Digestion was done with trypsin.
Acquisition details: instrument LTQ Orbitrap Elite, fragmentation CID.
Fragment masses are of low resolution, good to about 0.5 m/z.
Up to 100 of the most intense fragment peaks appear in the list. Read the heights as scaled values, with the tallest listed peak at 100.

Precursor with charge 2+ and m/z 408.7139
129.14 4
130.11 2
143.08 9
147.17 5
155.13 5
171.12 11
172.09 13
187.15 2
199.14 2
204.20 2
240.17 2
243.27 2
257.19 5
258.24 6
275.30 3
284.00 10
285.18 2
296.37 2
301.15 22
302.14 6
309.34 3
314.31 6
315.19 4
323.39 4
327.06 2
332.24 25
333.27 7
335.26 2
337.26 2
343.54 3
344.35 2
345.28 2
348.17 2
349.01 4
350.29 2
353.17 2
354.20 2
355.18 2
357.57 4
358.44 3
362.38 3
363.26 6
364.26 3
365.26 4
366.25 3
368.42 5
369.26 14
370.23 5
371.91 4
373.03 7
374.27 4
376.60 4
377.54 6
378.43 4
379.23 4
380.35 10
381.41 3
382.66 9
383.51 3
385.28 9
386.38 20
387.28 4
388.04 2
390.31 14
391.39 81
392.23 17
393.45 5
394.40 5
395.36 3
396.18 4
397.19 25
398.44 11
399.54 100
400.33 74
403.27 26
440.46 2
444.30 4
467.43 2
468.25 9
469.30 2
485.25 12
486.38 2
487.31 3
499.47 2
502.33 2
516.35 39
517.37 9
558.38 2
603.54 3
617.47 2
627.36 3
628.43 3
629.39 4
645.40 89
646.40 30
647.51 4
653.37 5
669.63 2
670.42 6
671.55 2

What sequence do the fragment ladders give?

A precursor at m/z 408.7139 with charge 2+ means a neutral mass of 815.413 Da.

Beginning at water plus a proton (19.018), read the y ions from the C-terminus:
y1 147.17: +128.15 = K/Q
y2 275.30: +128.13 = K/Q
y3 332.24: +56.94 = G
y4 403.27: +71.03 = A
y5 516.35: +113.08 = L/I
y6 645.40: +129.05 = E
Going from the last y ion to the whole peptide (MH+): 171.02 = perhaps G + N (order unknown)

With a proton (1.007) as the starting point, the b ladder from the N-terminus reads:
b2 172.09: +171.08 = perhaps G + N (order unknown)
b3 301.15: +129.06 = E
b5 485.25: +184.10 = perhaps A + L/I, or P + S (order unknown)
b7 670.42: +185.17 = perhaps A + N, or G + K/Q (order unknown)
MH+ minus water minus the last b ion: 127.99 = K/Q

That gives [171.08 Da]ELAG(K/Q)(K/Q); these steps do not settle the rest. L stands for leucine or isoleucine, which have the same mass.

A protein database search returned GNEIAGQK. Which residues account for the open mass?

GN weighs 171.064, for the gap of 171.08.
Peptide mass: 815.414 Da (calculated).

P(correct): 99%
Fragment matches:
m/z 129.14: y1-H2O
m/z 147.17: y1
m/z 155.13: b2-NH3
m/z 172.09: b2
m/z 257.19: y2-H2O
m/z 275.30: y2
m/z 301.15: b3
m/z 332.24: y3
m/z 380.35: y7^2+
m/z 385.28: y4-H2O
m/z 396.18: b4-H2O
m/z 397.19: b4-NH3
m/z 399.54: precursor-H2O^2+
m/z 403.27: y4
m/z 468.25: b5-NH3
m/z 469.30: b5-NH3 iso1
m/z 485.25: b5
m/z 486.38: b5 iso1
m/z 516.35: y5
m/z 517.37: y5 iso1
m/z 627.36: y6-H2O
m/z 645.40: y6
m/z 646.40: y6 iso1
m/z 670.42: b7
m/z 671.55: b7 iso1